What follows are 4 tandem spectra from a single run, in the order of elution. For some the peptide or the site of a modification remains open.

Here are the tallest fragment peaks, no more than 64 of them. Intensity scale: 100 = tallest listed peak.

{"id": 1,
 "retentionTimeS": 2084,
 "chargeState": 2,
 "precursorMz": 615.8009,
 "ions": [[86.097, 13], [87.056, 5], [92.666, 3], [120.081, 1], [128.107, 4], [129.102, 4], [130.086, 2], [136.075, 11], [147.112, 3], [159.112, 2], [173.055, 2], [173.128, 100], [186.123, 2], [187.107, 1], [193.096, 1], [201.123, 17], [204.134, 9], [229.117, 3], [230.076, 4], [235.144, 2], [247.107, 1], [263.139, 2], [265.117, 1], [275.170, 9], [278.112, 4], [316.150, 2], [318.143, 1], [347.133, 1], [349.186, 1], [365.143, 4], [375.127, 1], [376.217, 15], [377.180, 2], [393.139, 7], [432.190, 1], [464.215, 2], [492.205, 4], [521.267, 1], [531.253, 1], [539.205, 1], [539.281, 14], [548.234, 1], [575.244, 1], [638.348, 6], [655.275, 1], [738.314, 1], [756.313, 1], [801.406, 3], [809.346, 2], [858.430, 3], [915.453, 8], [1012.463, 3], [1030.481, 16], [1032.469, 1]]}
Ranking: no confident match
Measured neutral mass: 1229.587 Da

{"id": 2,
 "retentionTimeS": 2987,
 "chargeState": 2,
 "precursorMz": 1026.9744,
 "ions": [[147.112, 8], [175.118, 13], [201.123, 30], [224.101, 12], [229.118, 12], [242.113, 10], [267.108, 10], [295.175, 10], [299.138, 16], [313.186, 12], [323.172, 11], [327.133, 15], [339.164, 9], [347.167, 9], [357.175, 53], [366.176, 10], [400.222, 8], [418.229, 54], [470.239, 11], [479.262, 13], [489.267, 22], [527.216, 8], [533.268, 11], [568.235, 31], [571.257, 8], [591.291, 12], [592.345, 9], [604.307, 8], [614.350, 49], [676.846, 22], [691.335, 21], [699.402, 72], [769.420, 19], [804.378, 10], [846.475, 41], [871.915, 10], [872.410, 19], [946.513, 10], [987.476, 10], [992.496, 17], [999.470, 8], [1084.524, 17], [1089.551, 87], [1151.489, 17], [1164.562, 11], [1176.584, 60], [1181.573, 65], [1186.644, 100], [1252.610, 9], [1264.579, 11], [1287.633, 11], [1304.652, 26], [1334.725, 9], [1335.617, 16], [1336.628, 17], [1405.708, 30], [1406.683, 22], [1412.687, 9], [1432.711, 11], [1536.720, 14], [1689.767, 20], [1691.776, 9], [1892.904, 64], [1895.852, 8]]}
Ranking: {"C[Carbamidomethyl]DIQMTQSPSTLSASVGDR": "secure, 99%"}
Calculated mass: 2051.9252 Da
Bonds covered: 12 of 18
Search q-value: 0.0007
Source protein: Immunoglobulin kappa variable 1-5 (IGKV1-5, P01602)
Measured neutral mass: 2051.934 Da
Peak annotations:
175.118,y1
347.167,y3
357.175,int. DIQ
533.268,y5
604.307,y6
691.335,y7
992.496,y10
1089.551,y11
1176.584,y12
1287.633,y13-NH3
1304.652,y13
1405.708,y14
1536.720,y15
1689.767,b16-NH3
1892.904,y18

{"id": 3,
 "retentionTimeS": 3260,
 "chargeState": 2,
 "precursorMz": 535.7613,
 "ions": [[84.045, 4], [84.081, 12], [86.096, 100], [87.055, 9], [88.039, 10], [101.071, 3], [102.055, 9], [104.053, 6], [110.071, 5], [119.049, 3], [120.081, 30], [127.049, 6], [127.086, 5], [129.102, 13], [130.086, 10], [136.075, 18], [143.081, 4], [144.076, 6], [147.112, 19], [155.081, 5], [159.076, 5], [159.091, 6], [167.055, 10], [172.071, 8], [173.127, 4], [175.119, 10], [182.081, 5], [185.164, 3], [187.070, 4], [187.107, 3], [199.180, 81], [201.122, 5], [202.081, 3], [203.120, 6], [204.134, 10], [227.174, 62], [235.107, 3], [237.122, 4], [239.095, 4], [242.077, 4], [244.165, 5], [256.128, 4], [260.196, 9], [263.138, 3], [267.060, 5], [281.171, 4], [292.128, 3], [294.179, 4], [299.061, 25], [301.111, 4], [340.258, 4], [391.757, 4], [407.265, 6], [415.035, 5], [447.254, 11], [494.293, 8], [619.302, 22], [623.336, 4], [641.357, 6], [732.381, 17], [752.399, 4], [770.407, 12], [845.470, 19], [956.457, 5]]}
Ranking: {"NGEEFSFLK": "secure, 99%"}
Calculated mass: 1069.5080 Da
Bonds covered: 8 of 8
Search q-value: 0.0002
Source protein: Neuroserpin (SERPINI1, Q99574)
Measured neutral mass: 1069.508 Da
Peak annotations:
84.045,imm E-H2O
84.081,imm K-NH3
86.096,imm L/I
87.055,a1
102.055,imm E
120.081,imm F
129.102,y1-H2O
130.086,y1-NH3
144.076,a2
147.112,y1
172.071,b2
260.196,y2
301.111,b3
407.265,y3
494.293,y4
641.357,y5
752.399,y6-H2O
770.407,y6
956.457,y8

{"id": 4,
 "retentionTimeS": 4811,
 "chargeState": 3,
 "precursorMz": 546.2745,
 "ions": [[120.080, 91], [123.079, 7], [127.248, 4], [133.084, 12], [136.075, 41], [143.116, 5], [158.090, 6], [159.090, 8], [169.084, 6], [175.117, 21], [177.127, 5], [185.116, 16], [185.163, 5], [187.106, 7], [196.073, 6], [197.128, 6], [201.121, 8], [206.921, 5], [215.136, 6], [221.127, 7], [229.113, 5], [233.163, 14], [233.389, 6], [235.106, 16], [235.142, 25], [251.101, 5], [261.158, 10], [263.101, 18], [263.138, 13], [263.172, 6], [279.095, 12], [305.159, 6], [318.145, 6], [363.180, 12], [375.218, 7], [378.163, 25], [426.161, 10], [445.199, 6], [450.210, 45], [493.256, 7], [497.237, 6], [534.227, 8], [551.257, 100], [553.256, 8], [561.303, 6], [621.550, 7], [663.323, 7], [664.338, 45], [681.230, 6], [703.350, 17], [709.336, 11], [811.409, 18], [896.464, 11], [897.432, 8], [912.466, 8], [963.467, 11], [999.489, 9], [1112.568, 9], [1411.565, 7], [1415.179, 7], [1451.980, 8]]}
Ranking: {"VYDFLSTFITSGMR": "secure, 99%"}
Calculated mass: 1635.7967 Da
Bonds covered: 10 of 13
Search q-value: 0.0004
Source protein: Phospholipid transfer protein (PLTP, P55058)
Measured neutral mass: 1635.802 Da
Peak annotations:
120.080,imm F
136.075,imm Y
158.090,y1-NH3
175.117,y1
197.128,int. IT-H2O
201.121,int. LS
215.136,int. IT
233.163,int. FL-CO
235.106,int. DF-CO
235.142,a2
251.101,int. YD-CO
261.158,int. FL
263.101,int. DF
263.138,b2
279.095,int. YD
363.180,y3
378.163,b3
426.161,int. YDF
450.210,y4
534.227,y5-NH3
551.257,y5
664.338,y6
811.409,y7
999.489,y9
1112.568,y10

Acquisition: Material from Homo sapiens was analysed. Conditions of this sample: material: saliva. Peptides were produced with trypsin as the protease. Note that the data were acquired on Q Exactive with HCD fragmentation.